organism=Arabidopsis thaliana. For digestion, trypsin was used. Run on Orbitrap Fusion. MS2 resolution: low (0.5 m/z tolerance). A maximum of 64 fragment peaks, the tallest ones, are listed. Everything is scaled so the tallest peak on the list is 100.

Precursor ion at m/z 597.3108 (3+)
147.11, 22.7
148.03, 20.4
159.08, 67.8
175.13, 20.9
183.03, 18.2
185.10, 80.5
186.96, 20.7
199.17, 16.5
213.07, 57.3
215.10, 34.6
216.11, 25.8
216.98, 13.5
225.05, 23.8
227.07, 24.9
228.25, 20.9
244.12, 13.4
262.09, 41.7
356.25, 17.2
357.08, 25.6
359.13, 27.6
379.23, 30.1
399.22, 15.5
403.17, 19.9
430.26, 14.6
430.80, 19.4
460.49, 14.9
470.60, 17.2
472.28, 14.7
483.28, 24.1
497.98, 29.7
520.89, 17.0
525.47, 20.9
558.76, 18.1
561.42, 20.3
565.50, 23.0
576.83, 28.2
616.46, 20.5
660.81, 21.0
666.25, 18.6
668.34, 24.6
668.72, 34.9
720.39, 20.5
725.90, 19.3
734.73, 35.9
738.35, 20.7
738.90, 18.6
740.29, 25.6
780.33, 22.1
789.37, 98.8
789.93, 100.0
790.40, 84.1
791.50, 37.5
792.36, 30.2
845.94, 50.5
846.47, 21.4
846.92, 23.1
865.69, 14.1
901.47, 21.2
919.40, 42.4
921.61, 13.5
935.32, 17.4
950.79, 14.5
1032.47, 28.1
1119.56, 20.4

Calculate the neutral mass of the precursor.
By the relation M = (m/z − 1.00728) × 3, M is 1788.911 Da.

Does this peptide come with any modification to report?
No modification to report.

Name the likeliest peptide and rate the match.
VLELSESLKAAEEESR (prob. 99%)

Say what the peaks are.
{"175.13": "y1", "262.09": "y2", "720.39": "y6", "919.40": "y8", "460.49": "y8^2+", "1032.47": "y9", "1119.56": "y10", "668.72": "y12^2+", "789.37": "y14^2+", "845.94": "y15^2+", "213.07": "b2", "244.12": "y2-H2O", "740.29": "b7-H2O", "185.10": "a2"}

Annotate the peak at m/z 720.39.
The signal at m/z 720.39 corresponds to y6, namely the last 6 residues (AEEESR), charge 1+.

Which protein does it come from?
COP1-interactive protein 1 (CIP1, F4JZY1), residues 958 to 973; the same sequence is also encoded elsewhere (other genes: 3).